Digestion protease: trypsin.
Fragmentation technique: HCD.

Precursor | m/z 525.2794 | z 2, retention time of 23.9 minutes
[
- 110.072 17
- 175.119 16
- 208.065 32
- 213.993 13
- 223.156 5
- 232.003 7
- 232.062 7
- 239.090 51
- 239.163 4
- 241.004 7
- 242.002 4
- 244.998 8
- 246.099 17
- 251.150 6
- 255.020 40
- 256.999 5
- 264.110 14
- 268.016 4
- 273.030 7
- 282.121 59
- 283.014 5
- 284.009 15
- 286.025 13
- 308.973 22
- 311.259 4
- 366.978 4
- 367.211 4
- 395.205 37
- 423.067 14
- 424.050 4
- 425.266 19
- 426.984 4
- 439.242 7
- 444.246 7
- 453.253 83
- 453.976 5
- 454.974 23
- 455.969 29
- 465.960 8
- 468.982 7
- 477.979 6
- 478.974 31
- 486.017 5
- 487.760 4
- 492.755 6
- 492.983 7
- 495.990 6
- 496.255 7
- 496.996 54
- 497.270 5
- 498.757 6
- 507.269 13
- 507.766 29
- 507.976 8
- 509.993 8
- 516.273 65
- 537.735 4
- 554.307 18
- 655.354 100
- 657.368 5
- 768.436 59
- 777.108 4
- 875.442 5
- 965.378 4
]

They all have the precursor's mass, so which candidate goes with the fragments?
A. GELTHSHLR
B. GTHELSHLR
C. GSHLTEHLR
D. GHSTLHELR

C - GSHLTEHLR. Matching b and y ions: 3 for A, 3 for B, 10 for C and 6 for D.

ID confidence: 99%
Fragment assignments: y5 = 655.35; y7++ = 453.25; precursor-H2O++ = 516.27; y6 = 768.44; b3 = 282.12; b4 = 395.21; y3 = 425.27; y4 = 554.31; Imm-H = 110.07; y1 = 175.12; b3-H2O = 264.11; y7-H2O++ = 444.25; b5 = 496.26; int(HL) = 251.15; b8 = 875.44; int(HL-CO) = 223.16; a4 = 367.21; y8-H2O++ = 487.76